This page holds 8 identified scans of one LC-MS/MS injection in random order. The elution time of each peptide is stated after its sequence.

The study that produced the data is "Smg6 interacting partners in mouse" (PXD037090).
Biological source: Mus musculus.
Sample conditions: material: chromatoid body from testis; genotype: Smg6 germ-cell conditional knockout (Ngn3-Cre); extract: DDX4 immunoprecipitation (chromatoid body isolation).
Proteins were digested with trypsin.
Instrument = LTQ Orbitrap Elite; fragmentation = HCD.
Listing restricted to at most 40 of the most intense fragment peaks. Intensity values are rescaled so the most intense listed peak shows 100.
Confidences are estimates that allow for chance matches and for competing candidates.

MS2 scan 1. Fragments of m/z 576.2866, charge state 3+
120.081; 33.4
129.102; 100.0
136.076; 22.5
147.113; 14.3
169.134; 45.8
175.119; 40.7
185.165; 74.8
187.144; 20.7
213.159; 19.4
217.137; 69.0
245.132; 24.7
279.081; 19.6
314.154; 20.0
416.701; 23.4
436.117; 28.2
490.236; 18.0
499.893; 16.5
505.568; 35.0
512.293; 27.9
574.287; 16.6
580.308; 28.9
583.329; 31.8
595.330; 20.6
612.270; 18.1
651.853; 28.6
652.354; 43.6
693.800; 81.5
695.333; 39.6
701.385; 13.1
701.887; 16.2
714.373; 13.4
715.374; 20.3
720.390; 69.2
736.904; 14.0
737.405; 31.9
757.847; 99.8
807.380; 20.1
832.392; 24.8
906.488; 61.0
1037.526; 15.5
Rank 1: LVKYDEFHDYLER (0.99)
Annotation:
* 120.081 = Imm-F
* 136.076 = Imm-Y
* 175.119 = y1
* 185.165 = a2
* 213.159 = b2
* 416.701 = y6^2
* 490.236 = y7^2
* 505.568 = y11^3
* 580.308 = y4
* 612.270 = y9^2
* 693.800 = y10^2
* 695.333 = y5
* 757.847 = y11^2
* 807.380 = y12^2
* 832.392 = y6
Recorded at 18.7 min

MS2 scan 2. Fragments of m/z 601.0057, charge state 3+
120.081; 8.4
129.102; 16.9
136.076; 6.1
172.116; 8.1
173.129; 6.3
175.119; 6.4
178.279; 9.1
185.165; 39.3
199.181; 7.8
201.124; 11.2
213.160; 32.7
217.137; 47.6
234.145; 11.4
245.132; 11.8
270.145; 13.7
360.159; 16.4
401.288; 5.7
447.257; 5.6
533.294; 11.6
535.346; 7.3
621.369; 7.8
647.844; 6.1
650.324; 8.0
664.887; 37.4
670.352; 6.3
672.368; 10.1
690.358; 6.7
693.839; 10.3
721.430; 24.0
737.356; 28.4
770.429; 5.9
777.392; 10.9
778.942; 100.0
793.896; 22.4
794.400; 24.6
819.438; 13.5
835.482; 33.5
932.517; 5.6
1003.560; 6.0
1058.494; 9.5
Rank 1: MLDISGDRGVLKDIIR (0.99)
Annotation:
* 173.129 = int. IS-CO
* 175.119 = y1
* 185.165 = int. VL-CO
* 201.124 = int. IS
* 213.160 = int. VL
* 217.137 = a2
* 245.132 = b2
* 360.159 = b3
* 401.288 = y3
* 535.346 = y9^2
* 621.369 = y11^2
* 664.887 = y12^2
* 721.430 = y13^2
* 770.429 = y14-NH3^2
* 778.942 = y14^2
* 835.482 = y15^2
Recorded at 23.5 min

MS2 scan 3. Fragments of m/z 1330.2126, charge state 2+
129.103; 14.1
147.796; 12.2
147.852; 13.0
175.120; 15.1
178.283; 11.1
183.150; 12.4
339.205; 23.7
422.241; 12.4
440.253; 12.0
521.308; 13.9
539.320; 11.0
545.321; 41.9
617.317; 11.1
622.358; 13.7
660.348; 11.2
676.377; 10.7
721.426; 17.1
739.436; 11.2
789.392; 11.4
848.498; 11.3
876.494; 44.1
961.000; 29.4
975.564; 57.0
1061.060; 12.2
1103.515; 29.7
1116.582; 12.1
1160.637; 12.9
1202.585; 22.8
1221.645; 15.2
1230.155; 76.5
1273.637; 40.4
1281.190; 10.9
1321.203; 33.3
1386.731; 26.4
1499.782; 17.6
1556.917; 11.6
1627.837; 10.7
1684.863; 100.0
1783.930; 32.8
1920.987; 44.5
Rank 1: VTPIQTVHVGQLLAVNAEEDAWLR (0.99)
Annotation:
* 175.120 = y1
* 339.205 = int. PIQ
* 440.253 = int. TPIQ
* 521.308 = b5-H2O
* 539.320 = b5
* 545.321 = y4
* 622.358 = b6-H2O
* 660.348 = y5
* 676.377 = int. PIQTVH
* 721.426 = b7-H2O
* 739.436 = b7
* 789.392 = y6
* 848.498 = a8
* 876.494 = b8
* 961.000 = y17^2
* 975.564 = b9
* 1061.060 = y19^2
* 1103.515 = y9
* 1116.582 = y20-NH3^2
* 1160.637 = b11
* 1202.585 = y10
* 1221.645 = y22-NH3^2
* 1230.155 = y22^2
* 1321.203 = precursor-H2O^2
* 1499.782 = y13
* 1556.917 = b15
* 1627.837 = y14
* 1684.863 = y15
* 1783.930 = y16
* 1920.987 = y17
Recorded at 30.8 min

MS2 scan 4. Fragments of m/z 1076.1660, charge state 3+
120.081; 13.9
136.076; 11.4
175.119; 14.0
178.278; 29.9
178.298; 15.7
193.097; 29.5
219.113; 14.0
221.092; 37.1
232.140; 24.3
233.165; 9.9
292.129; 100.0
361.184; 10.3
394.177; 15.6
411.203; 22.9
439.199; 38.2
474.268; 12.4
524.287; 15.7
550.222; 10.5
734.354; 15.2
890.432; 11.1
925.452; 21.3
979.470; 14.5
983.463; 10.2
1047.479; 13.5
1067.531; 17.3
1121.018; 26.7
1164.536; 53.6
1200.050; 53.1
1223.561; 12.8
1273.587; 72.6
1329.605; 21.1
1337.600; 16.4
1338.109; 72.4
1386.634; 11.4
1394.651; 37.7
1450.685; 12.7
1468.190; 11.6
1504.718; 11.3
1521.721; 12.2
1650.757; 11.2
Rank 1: GYAFIEFASFEDAKEALNSC(cam)NKMEIEGR (0.99)
Annotation:
* 120.081 = Imm-F
* 136.076 = Imm-Y
* 175.119 = y1
* 193.097 = a2
* 219.113 = int. AF
* 221.092 = b2
* 232.140 = y2
* 292.129 = b3
* 361.184 = y3
* 411.203 = a4
* 439.199 = b4
* 474.268 = y4
* 734.354 = y6
* 925.452 = y16^2
* 1047.479 = y18^2
* 1121.018 = y19^2
* 1164.536 = y20^2
* 1200.050 = y21^2
* 1223.561 = y10
* 1273.587 = y22^2
* 1329.605 = y23-NH3^2
* 1337.600 = y11
* 1338.109 = y23^2
* 1394.651 = y24^2
* 1450.685 = y12
* 1468.190 = y25^2
* 1521.721 = y13
* 1650.757 = y14
Recorded at 28.8 min

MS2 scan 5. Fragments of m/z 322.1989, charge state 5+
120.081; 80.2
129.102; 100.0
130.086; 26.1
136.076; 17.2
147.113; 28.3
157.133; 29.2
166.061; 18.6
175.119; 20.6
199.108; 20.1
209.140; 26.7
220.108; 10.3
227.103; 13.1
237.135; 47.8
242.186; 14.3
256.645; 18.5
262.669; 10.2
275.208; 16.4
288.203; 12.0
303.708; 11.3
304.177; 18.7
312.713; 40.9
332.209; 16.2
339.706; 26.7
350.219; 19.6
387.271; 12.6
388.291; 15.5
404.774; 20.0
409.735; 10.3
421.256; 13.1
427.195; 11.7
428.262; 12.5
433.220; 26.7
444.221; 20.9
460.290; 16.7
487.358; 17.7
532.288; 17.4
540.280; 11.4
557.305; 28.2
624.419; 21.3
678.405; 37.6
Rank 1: LKGSGNLEAIHVIKK (0.99)
Annotation:
* 129.102 = y1-H2O
* 130.086 = y1-NH3
* 147.113 = y1
* 242.186 = b2
* 275.208 = y2
* 312.713 = y5^2
* 350.219 = int. IHV
* 388.291 = y3
* 404.774 = y7^2
* 421.256 = int. AIHV
* 460.290 = y8-H2O^2
* 487.358 = y4
* 540.280 = b6-NH3
* 557.305 = b6
* 624.419 = y5
Recorded at 11.0 min

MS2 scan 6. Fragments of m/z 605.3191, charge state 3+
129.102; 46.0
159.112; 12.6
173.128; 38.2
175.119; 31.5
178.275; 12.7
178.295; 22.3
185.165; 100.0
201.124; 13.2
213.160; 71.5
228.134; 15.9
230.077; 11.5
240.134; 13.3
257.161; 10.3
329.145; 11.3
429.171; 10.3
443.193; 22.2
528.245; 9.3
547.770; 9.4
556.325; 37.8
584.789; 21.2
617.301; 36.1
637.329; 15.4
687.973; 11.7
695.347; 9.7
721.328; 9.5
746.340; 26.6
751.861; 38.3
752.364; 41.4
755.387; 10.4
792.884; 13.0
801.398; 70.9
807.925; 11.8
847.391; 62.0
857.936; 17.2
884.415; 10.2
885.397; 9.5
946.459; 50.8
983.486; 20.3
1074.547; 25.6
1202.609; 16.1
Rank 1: VLVNDAQKVTEGQQER (0.99)
Annotation:
* 173.128 = int. VT-CO
* 175.119 = y1
* 185.165 = a2
* 201.124 = int. VT
* 213.160 = b2
* 230.077 = int. ND
* 257.161 = int. QK
* 329.145 = int. VND
* 429.171 = int. NDAQ
* 617.301 = y5
* 637.329 = y11^2
* 746.340 = y6
* 751.861 = y13^2
* 752.364 = y13^2 iso1
* 792.884 = y14-NH3^2
* 801.398 = y14^2
* 847.391 = y7
* 857.936 = y15^2
* 946.459 = y8
* 1074.547 = y9
* 1202.609 = y10
Recorded at 11.1 min

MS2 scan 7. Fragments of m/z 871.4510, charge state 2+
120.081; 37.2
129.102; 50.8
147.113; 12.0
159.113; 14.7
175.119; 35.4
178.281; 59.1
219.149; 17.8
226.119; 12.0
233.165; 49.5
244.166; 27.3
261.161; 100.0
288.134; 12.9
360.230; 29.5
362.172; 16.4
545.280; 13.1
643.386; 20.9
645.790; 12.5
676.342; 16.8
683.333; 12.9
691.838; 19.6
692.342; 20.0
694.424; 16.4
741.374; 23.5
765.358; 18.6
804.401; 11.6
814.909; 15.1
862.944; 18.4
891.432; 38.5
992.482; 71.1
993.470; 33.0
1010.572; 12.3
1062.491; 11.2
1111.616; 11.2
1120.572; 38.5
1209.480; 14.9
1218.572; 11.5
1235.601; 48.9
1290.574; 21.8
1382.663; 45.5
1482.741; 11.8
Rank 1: LFVFDKTSQSWVER (0.99)
Annotation:
* 120.081 = Imm-F
* 175.119 = y1
* 233.165 = a2
* 261.161 = b2
* 360.230 = b3
* 362.172 = int. VFD
* 676.342 = y5
* 683.333 = y11-NH3^2
* 691.838 = y11^2
* 692.342 = y11^2 iso1
* 741.374 = y12^2
* 804.401 = y6
* 814.909 = y13^2
* 862.944 = precursor-NH3^2
* 891.432 = y7
* 992.482 = y8
* 1120.572 = y9
* 1218.572 = y10-NH3
* 1235.601 = y10
* 1382.663 = y11
Recorded at 21.4 min

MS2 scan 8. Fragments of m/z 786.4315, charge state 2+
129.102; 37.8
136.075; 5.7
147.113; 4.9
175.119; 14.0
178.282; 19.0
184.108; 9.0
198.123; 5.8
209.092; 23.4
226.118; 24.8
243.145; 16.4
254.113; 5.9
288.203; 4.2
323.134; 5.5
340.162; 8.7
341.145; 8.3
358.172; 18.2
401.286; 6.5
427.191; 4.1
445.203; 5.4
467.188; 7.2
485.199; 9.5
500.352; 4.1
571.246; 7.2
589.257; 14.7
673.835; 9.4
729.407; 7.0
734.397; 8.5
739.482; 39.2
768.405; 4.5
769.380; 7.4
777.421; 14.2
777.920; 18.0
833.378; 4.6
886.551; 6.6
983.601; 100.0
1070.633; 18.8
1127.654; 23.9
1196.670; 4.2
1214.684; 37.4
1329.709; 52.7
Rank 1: NKDSGSPFPAAVILR (0.99)
Annotation:
* 175.119 = y1
* 226.118 = b2-NH3
* 243.145 = b2
* 288.203 = y2
* 340.162 = b3-H2O
* 341.145 = b3-NH3
* 358.172 = b3
* 401.286 = y3
* 427.191 = b4-H2O
* 445.203 = b4
* 485.199 = b5-NH3
* 500.352 = y4
* 571.246 = b6-H2O
* 589.257 = b6
* 729.407 = y14^2
* 739.482 = y7
* 777.421 = precursor-H2O^2
* 777.920 = precursor-NH3^2
* 833.378 = b8
* 886.551 = y8
* 983.601 = y9
* 1070.633 = y10
* 1127.654 = y11
* 1196.670 = y12-H2O
* 1214.684 = y12
* 1329.709 = y13
Recorded at 21.4 min